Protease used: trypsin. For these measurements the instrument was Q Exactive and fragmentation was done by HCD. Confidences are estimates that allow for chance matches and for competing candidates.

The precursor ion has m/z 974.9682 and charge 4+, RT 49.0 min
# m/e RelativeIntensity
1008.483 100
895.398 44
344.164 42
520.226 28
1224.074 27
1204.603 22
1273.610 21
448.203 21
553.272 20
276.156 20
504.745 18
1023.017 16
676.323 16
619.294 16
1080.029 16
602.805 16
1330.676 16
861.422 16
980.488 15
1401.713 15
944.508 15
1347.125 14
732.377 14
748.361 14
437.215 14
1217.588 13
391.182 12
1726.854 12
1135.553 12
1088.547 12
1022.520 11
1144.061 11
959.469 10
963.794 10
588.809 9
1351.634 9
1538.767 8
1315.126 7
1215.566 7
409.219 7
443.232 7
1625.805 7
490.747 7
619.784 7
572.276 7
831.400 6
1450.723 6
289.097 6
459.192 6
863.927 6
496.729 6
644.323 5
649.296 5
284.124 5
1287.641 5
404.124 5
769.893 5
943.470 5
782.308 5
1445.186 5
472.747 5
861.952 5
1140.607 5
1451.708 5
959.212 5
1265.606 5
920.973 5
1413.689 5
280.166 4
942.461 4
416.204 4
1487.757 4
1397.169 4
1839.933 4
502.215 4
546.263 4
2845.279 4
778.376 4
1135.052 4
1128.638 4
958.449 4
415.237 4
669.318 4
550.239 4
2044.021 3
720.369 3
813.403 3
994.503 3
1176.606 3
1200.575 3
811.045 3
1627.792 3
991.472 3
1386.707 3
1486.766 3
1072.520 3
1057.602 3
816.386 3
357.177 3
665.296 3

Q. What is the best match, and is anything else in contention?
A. IGEHPDVM[Oxidation]LPVM[Oxidation]VC[Carbamidomethyl]QDGFITSHAIENIELVEDEK (confident, 99%)

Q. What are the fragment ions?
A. 276.156: y2 | 289.097: int C[Carbamidomethyl]Q | 344.164: int PVM[Oxidation] | 357.177: int IEN | 391.182: y3 | 404.124: int C[Carbamidomethyl]QD | 409.219: a4 | 437.215: b4 | 443.232: int PVM[Oxidation]V | 448.203: b8 2+ | 459.192: int PDVM[Oxidation] | 502.215: y4-H2O | 504.745: b9 2+ | 520.226: y4 | 553.272: b10 2+ | 572.276: int PDVM[Oxidation]L | 602.805: b11 2+ | 619.294: y5 | 649.296: b6 | 676.323: b12 2+ | 720.369: a7 | 732.377: y6 | 748.361: b7 | 769.893: y13 2+ | 813.403: y14 2+ | 816.386: y21 3+ | 831.400: b8-CH4SO | 861.422: y7 | 863.927: y15 2+ | 895.398: b8 | 963.794: y25 3+ | 980.488: a9 | 1008.483: b9 | 1022.520: y18 2+ | 1023.017: y18 2+ iso1 | 1080.029: y19 2+ | 1088.547: y9 | 1135.052: y20-H2O 2+ | 1135.553: y20-NH3 2+ | 1140.607: b11-CH4SO | 1144.061: y20 2+ | 1176.606: a11 | 1204.603: b11 | 1215.566: y21-NH3 2+ | 1217.588: y10 | 1224.074: y21 2+ | 1273.610: y22 2+ | 1287.641: b12-CH4SO | 1315.126: y23-CH4SO 2+ | 1330.676: y11 | 1347.125: y23 2+ | 1351.634: b12 | 1386.707: b13-CH4SO | 1401.713: y12 | 1445.186: y25 2+ | 1538.767: y13 | 1625.805: y14 | 1726.854: y15 | 1839.933: y16 | 2044.021: y18

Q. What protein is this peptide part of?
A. Pyruvate flavodoxin/ferredoxin oxidoreductase domain protein (Cthe_2392, A3DI15, Acetivibrio thermocellus), residues 153 to 186.

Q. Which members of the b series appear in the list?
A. b4, b6, b7, b8, b9, b10, b11 and b12.

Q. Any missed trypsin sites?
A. None.

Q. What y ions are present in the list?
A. y2, y3, y4, y5, y6, y7, y9, y10, y11, y12, y13, y14, y15, y16, y18, y19, y20, y21, y22, y23 and y25.